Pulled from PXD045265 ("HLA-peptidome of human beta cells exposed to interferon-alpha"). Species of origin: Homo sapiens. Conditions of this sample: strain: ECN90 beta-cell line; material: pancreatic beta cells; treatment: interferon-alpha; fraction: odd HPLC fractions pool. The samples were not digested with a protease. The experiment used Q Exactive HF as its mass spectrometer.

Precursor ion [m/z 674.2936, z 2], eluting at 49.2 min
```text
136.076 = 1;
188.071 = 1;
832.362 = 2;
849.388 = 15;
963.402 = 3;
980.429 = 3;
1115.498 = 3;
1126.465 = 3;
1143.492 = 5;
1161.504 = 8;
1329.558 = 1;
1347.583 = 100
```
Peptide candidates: {"RRYEEDMYW": "90%"}
Molecular formula: C60H82N16O18S
Calculated monoisotopic mass: 1346.5714 Da
Intensity explained: 93%
Cleavages seen: 3 of 8
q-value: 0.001
Taxon: Homo sapiens
Observed mass: 1346.573 Da
Fragment ions: 136.076 imm Y, 832.362 b6-NH3, 849.388 b6, 963.402 b7-NH3, 980.429 b7, 1115.498 a8, 1126.465 b8-NH3, 1143.492 b8, 1347.583 p